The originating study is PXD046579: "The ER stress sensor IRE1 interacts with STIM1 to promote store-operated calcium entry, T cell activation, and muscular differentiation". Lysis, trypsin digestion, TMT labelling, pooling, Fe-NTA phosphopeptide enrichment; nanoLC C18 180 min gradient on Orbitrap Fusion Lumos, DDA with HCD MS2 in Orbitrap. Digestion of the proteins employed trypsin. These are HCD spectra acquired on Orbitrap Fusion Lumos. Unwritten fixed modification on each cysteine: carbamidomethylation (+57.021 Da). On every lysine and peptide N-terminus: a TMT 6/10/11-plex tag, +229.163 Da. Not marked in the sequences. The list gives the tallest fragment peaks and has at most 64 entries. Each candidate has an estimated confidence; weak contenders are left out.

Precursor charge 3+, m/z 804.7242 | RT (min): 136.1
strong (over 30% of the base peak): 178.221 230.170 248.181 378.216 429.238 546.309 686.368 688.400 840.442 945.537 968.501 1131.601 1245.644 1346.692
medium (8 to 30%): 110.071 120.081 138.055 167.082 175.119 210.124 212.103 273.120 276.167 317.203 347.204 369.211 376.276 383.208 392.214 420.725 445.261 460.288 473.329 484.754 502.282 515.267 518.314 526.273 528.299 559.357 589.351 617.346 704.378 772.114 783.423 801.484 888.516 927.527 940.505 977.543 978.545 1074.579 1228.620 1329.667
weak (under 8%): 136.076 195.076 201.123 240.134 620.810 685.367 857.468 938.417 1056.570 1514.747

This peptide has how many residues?
21 residues.

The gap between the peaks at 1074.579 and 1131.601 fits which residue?
The spacing of 57.022 matches glycine (G), whose residue mass is 57.021.

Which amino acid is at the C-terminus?
Arginine, symbol R.

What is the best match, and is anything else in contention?
SQTAS(+79.97)PGQTNGEGSLEVLATR (99%)

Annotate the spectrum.
- y1, 175.119
- int SL, 201.123
- tag ion, 230.170
- int TNG, 273.120
- y2, 276.167
- b1, 317.203
- y3, 347.204
- int SLEV, 429.238
- b2, 445.261
- y4, 460.288
- a3, 518.314
- b3-H2O, 528.299
- b3, 546.309
- y5, 559.357
- a4, 589.351
- b4, 617.346
- b5-H3PO4, 686.368
- y6, 688.400
- b6-H3PO4, 783.423
- y7, 801.484
- b7-H3PO4, 840.442
- y8, 888.516
- y9-H2O, 927.527
- b7, 938.417
- y9, 945.537
- b8-H3PO4, 968.501
- y10-H2O, 1056.570
- y10, 1074.579
- y11, 1131.601
- y12-NH3, 1228.620
- y12, 1245.644
- y13-NH3, 1329.667
- y13, 1346.692
- y15-NH3, 1514.747

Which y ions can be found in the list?
y1, y2, y3, y4, y5, y6, y7, y8, y9, y10, y11, y12 and y13.